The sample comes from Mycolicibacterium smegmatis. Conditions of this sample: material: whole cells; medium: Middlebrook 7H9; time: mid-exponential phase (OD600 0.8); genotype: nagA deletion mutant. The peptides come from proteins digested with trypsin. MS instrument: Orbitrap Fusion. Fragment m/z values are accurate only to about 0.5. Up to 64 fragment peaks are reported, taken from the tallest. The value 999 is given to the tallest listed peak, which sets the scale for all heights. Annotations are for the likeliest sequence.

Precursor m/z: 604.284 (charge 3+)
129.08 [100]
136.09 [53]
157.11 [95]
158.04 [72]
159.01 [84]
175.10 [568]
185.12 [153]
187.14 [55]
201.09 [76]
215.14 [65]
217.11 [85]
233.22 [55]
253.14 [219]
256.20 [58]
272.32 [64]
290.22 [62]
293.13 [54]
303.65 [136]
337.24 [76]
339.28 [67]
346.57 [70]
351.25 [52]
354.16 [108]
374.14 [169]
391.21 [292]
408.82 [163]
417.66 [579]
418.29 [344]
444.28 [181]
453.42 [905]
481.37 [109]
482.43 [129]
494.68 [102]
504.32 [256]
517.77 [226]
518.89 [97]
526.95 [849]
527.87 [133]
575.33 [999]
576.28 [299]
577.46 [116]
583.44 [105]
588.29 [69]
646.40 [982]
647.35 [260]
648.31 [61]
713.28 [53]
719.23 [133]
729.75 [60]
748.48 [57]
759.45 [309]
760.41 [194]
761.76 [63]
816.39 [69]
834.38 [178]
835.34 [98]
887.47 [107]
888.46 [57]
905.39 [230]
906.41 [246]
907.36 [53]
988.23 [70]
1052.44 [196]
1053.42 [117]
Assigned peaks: 175.10: y1 +R | 290.22: y2 +D | 391.21: y3 +T | 504.32: y4 +I | 575.33: y5 +A | 646.40: y6 +A | 759.45: y7 +L | 906.41: y8 +M(ox) | 253.14: b2 +DH | 354.16: b3 +T | 303.65: b5++ +HD | 719.23: b6 +L | 834.38: b7 +D | 417.66: b7++ | 905.39: b8 +A | 453.42: b8++ | 1052.44: b9 +M(ox) | 526.95: b9++ | 583.44: b10++ +L | 157.11: y1-H2O | 374.14: y3-NH3 | 588.29: b5-H2O | 816.39: b7-H2O | 444.28: b8-H2O++ | 517.77: b9-H2O++ | 576.28: y5 isotope | 647.35: y6 isotope | 760.41: y7 isotope | 835.34: b7 isotope | 907.36: y8 isotope | 1053.42: b9 isotope
Proposed sequence: DHTHDLDAM(ox)LAAITDR (0.99)
Mods: oxidation on M9 | Elemental formula: C74H119N23O28S | Calculated mass: 1809.8316 Da | Protein match: Aromatic amino acid aminotransferase (pat, A0R5X8) | Species: Mycolicibacterium smegmatis